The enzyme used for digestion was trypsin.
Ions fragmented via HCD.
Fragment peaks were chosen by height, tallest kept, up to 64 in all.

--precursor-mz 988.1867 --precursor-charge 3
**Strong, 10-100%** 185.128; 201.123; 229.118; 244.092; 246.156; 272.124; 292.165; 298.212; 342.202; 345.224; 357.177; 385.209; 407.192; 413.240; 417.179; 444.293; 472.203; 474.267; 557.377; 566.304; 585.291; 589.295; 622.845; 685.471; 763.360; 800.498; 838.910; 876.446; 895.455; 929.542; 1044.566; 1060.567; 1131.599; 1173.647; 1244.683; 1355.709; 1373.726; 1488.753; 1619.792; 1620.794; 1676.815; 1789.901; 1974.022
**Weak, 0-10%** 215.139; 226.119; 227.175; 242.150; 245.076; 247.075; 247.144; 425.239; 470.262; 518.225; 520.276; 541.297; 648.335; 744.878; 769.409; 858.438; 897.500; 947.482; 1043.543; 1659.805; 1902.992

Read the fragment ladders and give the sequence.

A neutral mass of 2961.538 Da follows from the precursor at m/z 988.1867 with charge 3+.

In the y series, reading runs from the C-terminus and begins at water plus a proton (19.018):
y2 246.156: +227.138 = a mass that would fit A + R, or L/I + N, or Q + V
y3 345.224: +99.068 = V
y4 444.293: +99.069 = V
y5 557.377: +113.084 = L/I
y6 685.471: +128.094 = K
y7 800.498: +115.027 = D
y8 929.542: +129.044 = E
y9 1044.566: +115.024 = D
y10 1131.599: +87.033 = S
y11 1244.683: +113.084 = L/I
y12 1373.726: +129.043 = E
y13 1488.753: +115.027 = D
y14 1619.792: +131.039 = M
y15 1676.815: +57.023 = G
y16 1789.901: +113.086 = L/I
y17 1902.992: +113.091 = L/I
y18 1974.022: +71.030 = A
What remains between the final y ion and the whole peptide (MH+)? 988.52 = an unread stretch

b series (read from the N-terminus; start 1.007, a proton):
b2 292.165: +291.158 = a mass that would fit K + Y
b3 407.192: +115.027 = D
b4 520.276: +113.084 = L/I
b5 648.335: +128.059 = Q
b6 763.360: +115.025 = D
b7 876.446: +113.086 = L/I
b9 1060.567: +184.121 = a mass that would fit A + L/I
b10 1173.647: +113.080 = L/I

b 876.446 plus y 1974.022 differs from the neutral mass plus two protons by 113.08 = L/I

What the steps support is [291.158 Da]DLQDLLALLGMDELSDEDKLVV[227.138 Da]; they leave the rest open. Mass does not tell L from I, so L stands for either.

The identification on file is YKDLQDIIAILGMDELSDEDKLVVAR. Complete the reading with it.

291.158 = YK (calculated 291.158)
227.138 = AR (calculated 227.138)
Its calculated mass is 2961.537 Da, and the precursor gives 2961.538.

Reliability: 0.99
Assigned peaks:
y2: 246.156
y3: 345.224
y4: 444.293
y5: 557.377
y6: 685.471
y7: 800.498
y8: 929.542
y9: 1044.566
y10: 1131.599
y10++: 566.304
y11: 1244.683
y11++: 622.845
y12: 1373.726
y13: 1488.753
y13++: 744.878
y14: 1619.792
y15: 1676.815
y15++: 838.910
y16: 1789.901
y16++: 895.455
y17: 1902.992
y18: 1974.022
b2: 292.165
b3: 407.192
b4: 520.276
b5: 648.335
b6: 763.360
b7: 876.446
b9: 1060.567
b10: 1173.647
y12-H2O: 1355.709
b7-H2O: 858.438
b9-NH3: 1043.543
int IA: 185.128
int LS: 201.123
int II: 227.175
int DL: 229.118
int LQ: 242.150
int QD: 244.092
int DE: 245.076
int MD: 247.075
int IIA: 298.212
int DII: 342.202
int DLQ: 357.177
int DIIA: 413.240
int LGMD: 417.179
int LQDI: 470.262
int DLQD: 472.203
y14 isotope: 1620.794